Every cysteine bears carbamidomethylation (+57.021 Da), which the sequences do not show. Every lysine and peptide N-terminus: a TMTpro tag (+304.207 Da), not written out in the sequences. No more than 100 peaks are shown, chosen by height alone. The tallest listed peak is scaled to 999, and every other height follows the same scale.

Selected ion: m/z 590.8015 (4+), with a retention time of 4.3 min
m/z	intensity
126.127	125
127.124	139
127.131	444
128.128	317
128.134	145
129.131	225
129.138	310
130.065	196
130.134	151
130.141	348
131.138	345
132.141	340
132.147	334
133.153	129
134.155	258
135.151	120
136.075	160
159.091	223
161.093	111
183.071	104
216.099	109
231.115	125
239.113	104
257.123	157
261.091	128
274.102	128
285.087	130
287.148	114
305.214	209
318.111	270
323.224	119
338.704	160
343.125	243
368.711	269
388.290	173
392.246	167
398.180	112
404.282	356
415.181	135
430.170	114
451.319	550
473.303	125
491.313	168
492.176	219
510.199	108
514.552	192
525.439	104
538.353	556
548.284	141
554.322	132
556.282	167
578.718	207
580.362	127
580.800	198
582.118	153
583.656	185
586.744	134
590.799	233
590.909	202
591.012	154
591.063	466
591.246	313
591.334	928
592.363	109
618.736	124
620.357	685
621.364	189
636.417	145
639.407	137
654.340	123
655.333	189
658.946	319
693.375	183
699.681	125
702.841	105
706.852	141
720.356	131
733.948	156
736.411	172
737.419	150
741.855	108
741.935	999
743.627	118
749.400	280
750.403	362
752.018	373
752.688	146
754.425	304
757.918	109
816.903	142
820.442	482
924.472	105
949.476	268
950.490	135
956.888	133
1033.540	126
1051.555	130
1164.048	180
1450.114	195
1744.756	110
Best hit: VSEEAESQQQWDTSK
Estimated confidence: 99%
Modifications: only the fixed ones
Molecular formula: C88[13C]14H160N22[15N]4O37
Theoretical neutral mass: 2359.1789 Da
Share of listed intensity explained: 43%
Cleavages seen: 10 of 14
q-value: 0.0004
From protein: Spectrin beta chain, non-erythrocytic 1 (SPTBN1, Q01082)
Protein positions: 2109-2123
Organism: Homo sapiens
Measured neutral mass: 2359.177 Da
Assignments: 126.13 = reporter, 127.12 = reporter, 127.13 = reporter, 128.13 = reporter, 128.13 = reporter, 129.13 = reporter, 129.14 = reporter, 130.13 = reporter, 130.14 = reporter, 131.14 = reporter, 132.14 = reporter, 132.15 = reporter, 133.15 = reporter, 134.16 = reporter, 135.15 = reporter, 159.09 = Imm-W, 305.21 = tag ion, 368.71 = y4-H2O 2+, 404.28 = b1, 430.17 = int. QWD, 451.32 = y1, 473.30 = b2-H2O, 491.31 = b2, 538.35 = y2, 590.80 = prec 4+, 620.36 = b3, 621.36 = b3 iso1, 639.41 = y3, 736.41 = y4-H2O, 737.42 = y4-H2O iso1, 749.40 = b4, 754.43 = y4, 820.44 = b5, 949.48 = b6

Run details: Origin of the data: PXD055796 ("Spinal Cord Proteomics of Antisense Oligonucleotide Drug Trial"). This sample is of Homo sapiens origin. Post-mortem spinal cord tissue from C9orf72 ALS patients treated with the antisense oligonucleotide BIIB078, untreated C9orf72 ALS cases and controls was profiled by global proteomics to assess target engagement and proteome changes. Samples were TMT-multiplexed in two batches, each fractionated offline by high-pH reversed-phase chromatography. Sample conditions: run type: fraction series; material: spinal cord tissue; extract: high-pH reversed-phase peptide fraction; fraction: 49. The protease used was trypsin. Spectra from Orbitrap Astral, fragmentation method HCD.